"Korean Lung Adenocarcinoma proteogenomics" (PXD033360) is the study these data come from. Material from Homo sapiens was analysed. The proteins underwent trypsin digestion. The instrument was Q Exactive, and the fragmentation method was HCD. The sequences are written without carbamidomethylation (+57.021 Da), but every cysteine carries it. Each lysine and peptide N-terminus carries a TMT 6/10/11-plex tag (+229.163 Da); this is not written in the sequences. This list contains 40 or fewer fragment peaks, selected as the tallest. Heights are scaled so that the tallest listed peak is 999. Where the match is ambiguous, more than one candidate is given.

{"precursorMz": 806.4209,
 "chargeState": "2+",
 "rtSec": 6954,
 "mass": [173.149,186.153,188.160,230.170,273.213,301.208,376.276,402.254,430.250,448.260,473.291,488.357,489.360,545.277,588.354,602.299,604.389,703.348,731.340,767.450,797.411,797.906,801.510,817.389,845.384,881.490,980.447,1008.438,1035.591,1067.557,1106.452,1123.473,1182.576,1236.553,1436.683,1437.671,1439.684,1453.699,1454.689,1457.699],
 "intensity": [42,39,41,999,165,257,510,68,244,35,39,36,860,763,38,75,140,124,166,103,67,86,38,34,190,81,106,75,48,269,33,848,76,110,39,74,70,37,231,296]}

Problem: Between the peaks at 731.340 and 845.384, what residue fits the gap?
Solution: Spacing 114.044 -> asparagine (N), residue mass 114.043.

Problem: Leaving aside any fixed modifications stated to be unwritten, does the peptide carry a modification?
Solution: The answer is no.

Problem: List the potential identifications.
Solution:
1. AEDGENYDIK [high]

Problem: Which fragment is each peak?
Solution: 230.17 = whole tag, 489.36 = y2, 1123.47 = b8, 545.28 = b3, 376.28 = y1, 1067.56 = y7, 301.21 = b1, 430.25 = b2, 845.38 = b6, 731.34 = b5, 273.21 = a1, 604.39 = y3, 703.35 = a5, 1236.55 = b9, 980.45 = a7, 767.45 = y4, 797.91 = precursor-NH3^2, 881.49 = y5, 1182.58 = y8, 602.30 = b4, 1008.44 = b7, 402.25 = a2, 797.41 = precursor-H2O^2, 817.39 = a6, 1106.45 = b8-NH3

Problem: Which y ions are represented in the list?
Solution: y1, y2, y3, y4, y5, y7 and y8.

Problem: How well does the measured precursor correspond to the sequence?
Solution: +4.9 ppm, based on a calculated m/z of 806.4170.